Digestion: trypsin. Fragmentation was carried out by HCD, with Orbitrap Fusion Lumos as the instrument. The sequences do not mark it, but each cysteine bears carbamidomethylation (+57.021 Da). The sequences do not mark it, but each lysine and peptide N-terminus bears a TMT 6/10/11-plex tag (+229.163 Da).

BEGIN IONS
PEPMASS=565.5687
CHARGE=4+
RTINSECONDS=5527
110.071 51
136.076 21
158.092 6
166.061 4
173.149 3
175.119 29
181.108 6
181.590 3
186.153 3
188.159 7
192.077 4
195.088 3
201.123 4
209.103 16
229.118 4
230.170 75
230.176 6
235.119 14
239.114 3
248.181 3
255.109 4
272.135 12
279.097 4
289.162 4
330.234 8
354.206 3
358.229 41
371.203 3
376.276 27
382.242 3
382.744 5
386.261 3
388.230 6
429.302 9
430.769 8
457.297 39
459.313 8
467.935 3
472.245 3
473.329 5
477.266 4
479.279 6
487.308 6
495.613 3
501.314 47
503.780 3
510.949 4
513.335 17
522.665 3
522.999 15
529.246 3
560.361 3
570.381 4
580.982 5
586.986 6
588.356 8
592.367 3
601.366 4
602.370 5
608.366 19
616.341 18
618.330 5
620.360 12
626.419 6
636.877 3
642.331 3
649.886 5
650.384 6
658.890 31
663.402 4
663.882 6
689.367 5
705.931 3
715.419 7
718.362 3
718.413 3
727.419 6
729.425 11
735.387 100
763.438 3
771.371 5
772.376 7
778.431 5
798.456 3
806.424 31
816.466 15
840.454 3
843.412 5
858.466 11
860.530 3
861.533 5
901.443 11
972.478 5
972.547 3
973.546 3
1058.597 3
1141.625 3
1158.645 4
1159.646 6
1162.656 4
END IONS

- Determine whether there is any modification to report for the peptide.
  No reportable modification.

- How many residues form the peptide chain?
  A total of 15 residues.

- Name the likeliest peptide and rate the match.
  {"QVYDAHTKEIDLVNR": "confident"}

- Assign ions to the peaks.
  110.071 H immonium; 136.076 Y immonium; 158.092 y1-NH3; 175.119 y1; 181.108 int AH-CO; 201.123 int ID-CO; 209.103 int AH; 229.118 int ID; 230.170 cleaved tag; 239.114 int HT; 272.135 y2-NH3; 279.097 int YD; 289.162 y2; 330.234 a1; 358.229 b1; 371.203 y3-NH3; 388.230 y3; 429.302 a2; 457.297 b2; 459.313 int TK; 467.935 b8+++; 472.245 b6++; 487.308 int KE; 501.314 y4; 510.949 b9+++; 586.986 b11+++; 588.356 int TKE; 592.367 a3; 608.366 y8++; 616.341 y5; 620.360 b3; 649.886 y9-H2O++; 650.384 y9-H2O++ isotope; 658.890 y9++; 715.419 int KEID; 718.362 b4-NH3; 718.413 y10-H2O++; 727.419 y10++; 729.425 y6; 735.387 b4; 778.431 a5; 806.424 b5; 840.454 y7-H2O; 858.466 y7

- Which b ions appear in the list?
  b1, b2, b3, b4, b5, b6, b8, b9 and b11.

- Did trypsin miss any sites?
  The enzyme failed to cut after K8, giving a count of 1.

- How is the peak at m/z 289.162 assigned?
  Identity of m/z 289.162: y2 - the last 2 residues (NR), charge 1+.